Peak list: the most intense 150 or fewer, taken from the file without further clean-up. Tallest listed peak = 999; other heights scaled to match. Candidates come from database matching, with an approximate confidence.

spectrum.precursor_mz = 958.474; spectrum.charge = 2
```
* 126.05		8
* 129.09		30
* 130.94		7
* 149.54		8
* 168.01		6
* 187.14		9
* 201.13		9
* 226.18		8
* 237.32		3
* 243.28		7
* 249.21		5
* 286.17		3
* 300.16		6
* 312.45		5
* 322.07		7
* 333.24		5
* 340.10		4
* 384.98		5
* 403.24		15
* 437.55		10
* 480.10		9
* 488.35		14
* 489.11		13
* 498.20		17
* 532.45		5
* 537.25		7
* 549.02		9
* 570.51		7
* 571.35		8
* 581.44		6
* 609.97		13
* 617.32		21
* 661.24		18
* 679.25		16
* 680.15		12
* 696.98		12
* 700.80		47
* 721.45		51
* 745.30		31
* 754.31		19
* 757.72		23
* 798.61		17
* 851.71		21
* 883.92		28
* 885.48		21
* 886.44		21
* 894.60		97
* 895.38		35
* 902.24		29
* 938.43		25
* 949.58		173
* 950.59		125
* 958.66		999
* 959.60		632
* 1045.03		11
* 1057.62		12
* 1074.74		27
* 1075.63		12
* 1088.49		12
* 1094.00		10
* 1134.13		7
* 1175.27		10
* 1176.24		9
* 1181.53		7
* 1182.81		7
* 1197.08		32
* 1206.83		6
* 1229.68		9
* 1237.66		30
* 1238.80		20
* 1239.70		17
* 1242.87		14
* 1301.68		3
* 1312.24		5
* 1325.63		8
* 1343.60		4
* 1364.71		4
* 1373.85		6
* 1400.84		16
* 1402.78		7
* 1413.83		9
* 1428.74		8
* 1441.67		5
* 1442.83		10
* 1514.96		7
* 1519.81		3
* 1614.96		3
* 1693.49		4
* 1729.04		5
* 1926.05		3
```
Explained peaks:
129.09 y(1)-H2O
286.17 y(2)-NH3
384.98 b(4)-H2O
403.24 b(4)
498.20 b(5)-H2O
617.32 y(5)
661.24 b(6)-H2O
679.25 b(6)
700.80 y(11)(2+)
745.30 y(6)
757.72 y(12)(2+)
949.58 prec-H2O(2+)
1057.62 y(9)-NH3
1074.74 y(9)
1075.63 y(9) iso1
1237.66 y(10)
1238.80 y(10) iso1
1400.84 y(11)
1428.74 b(12)
Putative peptide: ESGELYYSIEKEGQRK (confidence 0.99)
PTMs: none | Calculated mass: 1914.9323 Da | Intensity explained: 17% | Bonds covered: 7 of 15

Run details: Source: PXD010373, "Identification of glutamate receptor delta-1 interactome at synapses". Sample source (organism): Mus musculus. Conditions of this sample: strain: Swiss; material: brain synaptic membrane fraction; time: postnatal day 15; extract: immunoprecipitation, on-bead tryptic digest. The peptides come from proteins digested with trypsin. Instrument = Orbitrap Fusion Lumos; fragmentation = HCD. MS2 resolution: low (0.5 m/z tolerance).